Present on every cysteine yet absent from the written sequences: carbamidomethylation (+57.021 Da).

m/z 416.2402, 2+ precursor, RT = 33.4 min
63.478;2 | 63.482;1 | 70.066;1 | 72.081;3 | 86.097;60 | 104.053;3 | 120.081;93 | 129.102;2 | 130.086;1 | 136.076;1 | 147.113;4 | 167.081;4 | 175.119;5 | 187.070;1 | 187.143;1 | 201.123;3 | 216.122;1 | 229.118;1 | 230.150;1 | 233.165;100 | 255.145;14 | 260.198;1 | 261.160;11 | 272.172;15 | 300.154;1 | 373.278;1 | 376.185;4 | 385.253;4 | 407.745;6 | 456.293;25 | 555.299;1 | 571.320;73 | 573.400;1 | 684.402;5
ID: FIDAIPR
Reliability: 99%
Formula: C39H62N10O10
Calculated mass: 830.4650 Da
Precursor mass error: +1.0 ppm
Share of listed intensity explained: 92%
Bond coverage: 6 of 6
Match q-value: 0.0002
Protein match: Luciferin 4-monooxygenase (PSYICH_LOCUS7509, A0A9P0CUF8)
Residues: 576-582
Peaks accounted for:
63.478;2 = none | 63.482;1 = none | 70.066;1 = imm(P) | 72.081;3 = none | 86.097;60 = imm(L/I) | 104.053;3 = none | 120.081;93 = imm(F) | 129.102;2 = none | 130.086;1 = none | 136.076;1 = none | 147.113;4 = none | 167.081;4 = none | 175.119;5 = y1 | 187.070;1 = internal DA | 187.143;1 = none | 201.123;3 = internal ID-CO | 216.122;1 = none | 229.118;1 = internal ID | 230.150;1 = none | 233.165;100 = a2 | 255.145;14 = y2-NH3 | 260.198;1 = none | 261.160;11 = b2 | 272.172;15 = y2 | 300.154;1 = internal IDA | 373.278;1 = none | 376.185;4 = b3 | 385.253;4 = y3 | 407.745;6 = none | 456.293;25 = y4 | 555.299;1 = none | 571.320;73 = y5 | 573.400;1 = none | 684.402;5 = y6

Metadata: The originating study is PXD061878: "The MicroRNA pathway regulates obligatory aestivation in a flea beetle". Sample from Psylliodes chrysocephalus. Sample details: material: whole body, adult females (pool of 4). Proteolysis was carried out with trypsin. Which instrument and fragmentation? Q Exactive and HCD.